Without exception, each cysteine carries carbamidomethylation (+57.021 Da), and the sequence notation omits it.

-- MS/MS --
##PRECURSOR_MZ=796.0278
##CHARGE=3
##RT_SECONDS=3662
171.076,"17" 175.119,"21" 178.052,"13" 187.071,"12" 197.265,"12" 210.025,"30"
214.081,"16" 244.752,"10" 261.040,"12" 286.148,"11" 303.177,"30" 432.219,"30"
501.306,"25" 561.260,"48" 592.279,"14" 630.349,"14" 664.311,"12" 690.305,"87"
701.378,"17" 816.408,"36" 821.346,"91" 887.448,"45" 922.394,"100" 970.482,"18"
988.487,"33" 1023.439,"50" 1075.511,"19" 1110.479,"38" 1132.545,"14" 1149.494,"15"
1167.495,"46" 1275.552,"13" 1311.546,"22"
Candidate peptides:
  KTSAIEADATSGSGSTTMEEEQR (99%)
Chemical formula: C93H156N28O43S; Monoisotopic mass: 2385.0602 Da; Explained intensity: 83%; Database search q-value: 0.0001; Precursor neutral mass: 2385.062 Da; Order taken from the database: K1-I5
Fragment assignments:
175.119 y1
303.177 y2
432.219 y3
561.260 y4
690.305 y5
821.346 y6
922.394 y7
1023.439 y8
1110.479 y9
1167.495 y10
1311.546 y12
501.306 b5
630.349 b6
701.378 b7
816.408 b8
887.448 b9
988.487 b10
1132.545 b12
286.148 y2-NH3
1149.494 y10-H2O
970.482 b10-H2O
187.071 internal-AD

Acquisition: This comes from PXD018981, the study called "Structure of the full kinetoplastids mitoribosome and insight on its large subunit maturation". Organisms in this study: Leishmania tarentolae and Trypanosoma cruzi cruzi. Digestion of the proteins employed trypsin. Instrument of acquisition: Q Exactive.